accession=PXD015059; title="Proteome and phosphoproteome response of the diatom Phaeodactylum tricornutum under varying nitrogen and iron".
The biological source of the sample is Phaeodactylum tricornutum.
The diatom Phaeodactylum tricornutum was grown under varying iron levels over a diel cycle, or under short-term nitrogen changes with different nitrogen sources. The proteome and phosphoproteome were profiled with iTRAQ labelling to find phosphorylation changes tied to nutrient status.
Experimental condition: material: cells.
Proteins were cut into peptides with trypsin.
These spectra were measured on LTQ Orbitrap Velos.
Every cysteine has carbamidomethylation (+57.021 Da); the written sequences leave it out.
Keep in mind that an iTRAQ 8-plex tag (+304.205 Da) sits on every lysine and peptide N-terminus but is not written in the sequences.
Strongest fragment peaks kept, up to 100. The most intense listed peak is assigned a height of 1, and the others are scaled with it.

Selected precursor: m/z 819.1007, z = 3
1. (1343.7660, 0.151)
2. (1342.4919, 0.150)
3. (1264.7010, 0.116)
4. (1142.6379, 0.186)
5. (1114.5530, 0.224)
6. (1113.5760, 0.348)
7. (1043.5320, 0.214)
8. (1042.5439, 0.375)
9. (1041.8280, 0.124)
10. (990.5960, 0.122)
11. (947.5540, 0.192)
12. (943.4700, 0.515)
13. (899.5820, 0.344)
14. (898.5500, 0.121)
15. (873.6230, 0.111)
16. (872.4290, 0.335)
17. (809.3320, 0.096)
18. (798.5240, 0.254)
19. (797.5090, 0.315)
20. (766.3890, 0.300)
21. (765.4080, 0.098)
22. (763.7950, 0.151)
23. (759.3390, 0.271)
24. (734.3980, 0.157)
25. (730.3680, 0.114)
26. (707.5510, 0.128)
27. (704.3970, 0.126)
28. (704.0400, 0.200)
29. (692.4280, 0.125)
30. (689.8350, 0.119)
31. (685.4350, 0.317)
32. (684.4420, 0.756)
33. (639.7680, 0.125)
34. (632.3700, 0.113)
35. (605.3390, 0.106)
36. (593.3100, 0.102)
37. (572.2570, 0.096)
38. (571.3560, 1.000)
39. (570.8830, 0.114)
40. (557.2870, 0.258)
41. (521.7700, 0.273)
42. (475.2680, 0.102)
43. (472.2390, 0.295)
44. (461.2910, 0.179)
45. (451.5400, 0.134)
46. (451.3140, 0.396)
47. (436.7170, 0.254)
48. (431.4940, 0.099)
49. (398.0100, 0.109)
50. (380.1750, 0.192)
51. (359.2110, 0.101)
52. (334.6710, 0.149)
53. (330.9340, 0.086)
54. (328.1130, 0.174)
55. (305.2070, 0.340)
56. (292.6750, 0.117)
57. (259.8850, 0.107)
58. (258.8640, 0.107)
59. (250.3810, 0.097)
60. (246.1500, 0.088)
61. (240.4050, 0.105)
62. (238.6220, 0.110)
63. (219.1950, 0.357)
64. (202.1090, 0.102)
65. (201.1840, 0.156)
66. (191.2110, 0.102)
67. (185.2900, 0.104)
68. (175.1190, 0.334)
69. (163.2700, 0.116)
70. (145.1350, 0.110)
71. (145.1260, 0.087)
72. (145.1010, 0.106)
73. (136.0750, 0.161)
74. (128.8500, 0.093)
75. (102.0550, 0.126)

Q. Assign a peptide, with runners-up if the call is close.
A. FCM(ox)LAVAAEDETILPTVVR
Probability correct: 0.99
Also possible: nothing close

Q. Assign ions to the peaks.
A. imm. E at 102.06, y1 at 175.12, y5 at 571.36, y6 at 684.44, b3 at 759.34, b4 at 872.43, b5 at 943.47, b6 at 1042.54, b7 at 1113.58, y10 at 1142.64